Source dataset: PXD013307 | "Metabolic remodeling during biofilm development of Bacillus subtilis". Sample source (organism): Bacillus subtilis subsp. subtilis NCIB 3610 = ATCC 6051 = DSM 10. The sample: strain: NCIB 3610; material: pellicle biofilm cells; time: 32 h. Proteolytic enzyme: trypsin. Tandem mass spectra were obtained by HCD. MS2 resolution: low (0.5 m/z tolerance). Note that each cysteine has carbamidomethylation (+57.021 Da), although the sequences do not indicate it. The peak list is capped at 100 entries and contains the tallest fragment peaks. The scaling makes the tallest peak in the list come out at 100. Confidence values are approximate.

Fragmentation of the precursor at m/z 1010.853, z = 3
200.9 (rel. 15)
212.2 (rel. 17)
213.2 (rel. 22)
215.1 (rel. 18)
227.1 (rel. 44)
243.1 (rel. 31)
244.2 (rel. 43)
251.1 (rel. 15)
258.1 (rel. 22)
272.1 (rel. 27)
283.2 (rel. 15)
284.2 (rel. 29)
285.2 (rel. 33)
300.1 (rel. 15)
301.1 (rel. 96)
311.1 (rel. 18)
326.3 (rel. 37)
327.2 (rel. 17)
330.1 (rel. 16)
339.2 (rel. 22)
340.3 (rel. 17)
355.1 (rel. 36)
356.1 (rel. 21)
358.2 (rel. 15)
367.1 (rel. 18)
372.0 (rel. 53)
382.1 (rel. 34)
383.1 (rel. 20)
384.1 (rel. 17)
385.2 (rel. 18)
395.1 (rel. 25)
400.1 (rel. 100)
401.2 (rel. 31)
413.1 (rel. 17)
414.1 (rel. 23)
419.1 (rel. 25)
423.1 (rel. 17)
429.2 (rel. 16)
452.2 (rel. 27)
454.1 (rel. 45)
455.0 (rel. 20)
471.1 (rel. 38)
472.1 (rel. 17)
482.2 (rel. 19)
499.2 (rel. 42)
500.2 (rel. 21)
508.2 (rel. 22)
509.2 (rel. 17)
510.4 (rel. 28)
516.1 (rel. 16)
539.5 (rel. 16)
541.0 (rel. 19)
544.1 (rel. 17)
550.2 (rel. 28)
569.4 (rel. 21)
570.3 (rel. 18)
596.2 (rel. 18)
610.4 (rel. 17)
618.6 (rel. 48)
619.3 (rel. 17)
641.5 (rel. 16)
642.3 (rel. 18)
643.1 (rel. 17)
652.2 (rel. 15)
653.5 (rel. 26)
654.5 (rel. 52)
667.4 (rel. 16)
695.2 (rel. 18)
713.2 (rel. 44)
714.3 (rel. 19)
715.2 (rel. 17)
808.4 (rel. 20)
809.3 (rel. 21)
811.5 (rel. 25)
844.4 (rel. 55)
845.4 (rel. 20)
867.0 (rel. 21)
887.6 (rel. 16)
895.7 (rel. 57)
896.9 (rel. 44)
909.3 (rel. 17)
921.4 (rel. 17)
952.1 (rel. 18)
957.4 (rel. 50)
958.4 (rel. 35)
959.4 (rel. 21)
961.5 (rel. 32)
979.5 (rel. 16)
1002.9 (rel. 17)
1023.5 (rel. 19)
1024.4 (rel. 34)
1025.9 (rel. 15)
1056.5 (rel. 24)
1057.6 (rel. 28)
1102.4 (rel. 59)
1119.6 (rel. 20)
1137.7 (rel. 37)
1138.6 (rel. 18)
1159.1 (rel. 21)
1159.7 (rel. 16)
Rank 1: VGQDVSEIWNIHGSILPEVLMYMFPR
Chance of being right: 90%
Other contenders: none
Mods: none | Formula: C139H212N34O38S2 | Share of listed intensity explained: 28% | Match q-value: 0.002 | Protein: SPbeta prophage-derived stress response protein SCP1 (yorD, P68575) | Location: 5-30 | Residues the ladder does not order: V1-Q3, S6-I8, W9-N10, H12-E18, P25-R26
Explained peaks: 272.1 [y2], 419.1 [y3], 550.2 [y4], 713.2 [y5], 844.4 [y6], 957.4 [y7], 1056.5 [y8], 895.7 [y15(2+)], 952.1 [y16(2+)], 1102.4 [y18(2+)], 285.2 [b3], 400.1 [b4], 499.2 [b5], 1159.7 [b21(2+)], 382.1 [b4-H2O], 482.2 [b5-NH3], 401.2 [b4 iso1], 714.3 [y5 iso1], 845.4 [y6 iso1], 958.4 [y7 iso1]